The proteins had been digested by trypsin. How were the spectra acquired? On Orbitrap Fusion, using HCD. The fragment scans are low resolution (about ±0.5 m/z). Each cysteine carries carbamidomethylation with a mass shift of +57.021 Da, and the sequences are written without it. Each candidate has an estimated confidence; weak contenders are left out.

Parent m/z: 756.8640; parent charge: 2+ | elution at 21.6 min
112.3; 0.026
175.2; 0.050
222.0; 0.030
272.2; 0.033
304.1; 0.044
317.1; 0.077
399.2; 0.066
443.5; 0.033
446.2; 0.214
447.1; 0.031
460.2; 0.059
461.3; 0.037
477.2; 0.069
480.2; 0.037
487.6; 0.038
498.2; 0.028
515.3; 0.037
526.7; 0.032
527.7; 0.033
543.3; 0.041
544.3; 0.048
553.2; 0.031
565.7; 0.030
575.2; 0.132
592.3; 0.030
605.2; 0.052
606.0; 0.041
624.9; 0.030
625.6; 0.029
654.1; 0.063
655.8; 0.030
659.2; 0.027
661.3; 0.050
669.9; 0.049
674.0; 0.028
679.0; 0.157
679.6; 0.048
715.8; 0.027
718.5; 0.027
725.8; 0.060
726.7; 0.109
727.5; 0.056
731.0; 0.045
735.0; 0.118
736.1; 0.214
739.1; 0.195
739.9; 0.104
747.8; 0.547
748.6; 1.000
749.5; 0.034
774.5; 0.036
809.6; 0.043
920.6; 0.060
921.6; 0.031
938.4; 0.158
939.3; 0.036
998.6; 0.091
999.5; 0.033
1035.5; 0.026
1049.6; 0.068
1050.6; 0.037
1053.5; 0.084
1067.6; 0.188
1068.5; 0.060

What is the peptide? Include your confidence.
FRRDETFDEAAR
Estimated confidence: 99%

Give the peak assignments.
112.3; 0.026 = none
175.2; 0.050 = y1
222.0; 0.030 = none
272.2; 0.033 = none
304.1; 0.044 = b2
317.1; 0.077 = y3
399.2; 0.066 = none
443.5; 0.033 = none
446.2; 0.214 = y4
447.1; 0.031 = y4 iso1
460.2; 0.059 = b3
461.3; 0.037 = none
477.2; 0.069 = none
480.2; 0.037 = none
487.6; 0.038 = none
498.2; 0.028 = none
515.3; 0.037 = none
526.7; 0.032 = none
527.7; 0.033 = none
543.3; 0.041 = y5-H2O
544.3; 0.048 = y5-NH3
553.2; 0.031 = none
565.7; 0.030 = none
575.2; 0.132 = b4
592.3; 0.030 = none
605.2; 0.052 = none
606.0; 0.041 = none
624.9; 0.030 = none
625.6; 0.029 = none
654.1; 0.063 = none
655.8; 0.030 = none
659.2; 0.027 = none
661.3; 0.050 = none
669.9; 0.049 = none
674.0; 0.028 = none
679.0; 0.157 = none
679.6; 0.048 = none
715.8; 0.027 = none
718.5; 0.027 = none
725.8; 0.060 = none
726.7; 0.109 = none
727.5; 0.056 = none
731.0; 0.045 = none
735.0; 0.118 = none
736.1; 0.214 = none
739.1; 0.195 = none
739.9; 0.104 = none
747.8; 0.547 = parent-H2O++
748.6; 1.000 = none
749.5; 0.034 = none
774.5; 0.036 = none
809.6; 0.043 = none
920.6; 0.060 = none
921.6; 0.031 = none
938.4; 0.158 = y8
939.3; 0.036 = y8 iso1
998.6; 0.091 = none
999.5; 0.033 = none
1035.5; 0.026 = y9-H2O
1049.6; 0.068 = b8-H2O
1050.6; 0.037 = none
1053.5; 0.084 = y9
1067.6; 0.188 = b8
1068.5; 0.060 = b8 iso1

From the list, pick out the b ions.
b2, b3, b4 and b8.

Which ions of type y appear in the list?
y1, y3, y4, y8 and y9.

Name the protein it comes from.
Ribosome-binding factor A (rbfA, A9W681), residues 102 to 113.